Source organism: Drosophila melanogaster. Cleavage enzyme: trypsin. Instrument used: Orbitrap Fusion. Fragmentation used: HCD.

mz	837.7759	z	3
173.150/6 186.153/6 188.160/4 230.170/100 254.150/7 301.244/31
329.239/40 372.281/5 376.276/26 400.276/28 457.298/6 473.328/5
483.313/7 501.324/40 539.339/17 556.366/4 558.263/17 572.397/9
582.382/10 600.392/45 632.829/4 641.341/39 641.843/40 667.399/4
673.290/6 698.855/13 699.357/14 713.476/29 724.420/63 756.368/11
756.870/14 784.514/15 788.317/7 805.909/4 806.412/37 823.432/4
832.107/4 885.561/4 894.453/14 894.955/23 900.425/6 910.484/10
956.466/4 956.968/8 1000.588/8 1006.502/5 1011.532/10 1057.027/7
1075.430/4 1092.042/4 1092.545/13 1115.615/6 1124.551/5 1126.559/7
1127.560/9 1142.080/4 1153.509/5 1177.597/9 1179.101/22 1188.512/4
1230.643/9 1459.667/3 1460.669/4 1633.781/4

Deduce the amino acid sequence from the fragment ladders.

The precursor at m/z 837.7759 with charge 3+ has a neutral mass of 2510.306 Da.

y-ion series, C-terminus onward, starting at 19.018 (water plus a proton):
y1 376.276: +357.258 = K(+229.16)
y2 539.339: +163.063 = Y
y3 667.399: +128.060 = Q
y4 724.420: +57.021 = G
y 910.484: +186.064 = possibly W, or A + D, or E + G (order not shown)
y 1011.532: +101.048 = T
Interval from the last y ion to the full peptide (MH+): 1499.78 = an unassigned stretch

b-ion series, N-terminus onward, starting at 1.007 (a proton):
b1 329.239: +328.232 = V with the terminal +229.16
b2 400.276: +71.037 = A
b3 501.324: +101.048 = T
b4 600.392: +99.068 = V
b5 713.476: +113.084 = L/I
b6 784.514: +71.038 = A
b7 885.561: +101.047 = T
b8 1000.588: +115.027 = D
b9 1115.615: +115.027 = D
b10 1230.643: +115.028 = D

From b 1230.643, y 1011.532 and the neutral mass: 270.15 = possibly N + R (order not shown)

That gives (+229.16)-VATVLATDDD<270.15>T<186.064>GQYK(+229.16); these steps do not settle the rest. L is written for L/I.

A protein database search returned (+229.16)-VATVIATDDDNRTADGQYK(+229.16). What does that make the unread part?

NR weighs 270.144, for the gap of 270.15.
AD weighs 186.064, for the gap of 186.064.
Calculated mass 2510.302 Da; observed 2510.306 Da.

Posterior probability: 0.99
Fragment assignments: 376.28 y1+, 539.34 y2+, 667.40 y3+, 724.42 y4+, 910.48 y6+, 1011.53 y7+, 641.34 y9++, 698.86 y10++, 756.37 y11++, 956.47 y15++, 1092.04 y18++, 329.24 b1+, 400.28 b2+, 501.32 b3+, 600.39 b4+, 713.48 b5+, 784.51 b6+, 885.56 b7+, 1000.59 b8+, 1115.62 b9+, 1230.64 b10+, 894.45 b15++, 632.83 y9-NH3++, 483.31 b3-H2O+, 582.38 b4-H2O+, 301.24 a1+, 372.28 a2+, 473.33 a3+, 572.40 a4+, 832.11 precursor-NH3+++, 230.17 tag ion, 641.84 y9++ isotope, 699.36 y10++ isotope, 756.87 y11++ isotope, 894.96 b15++ isotope, 956.97 y15++ isotope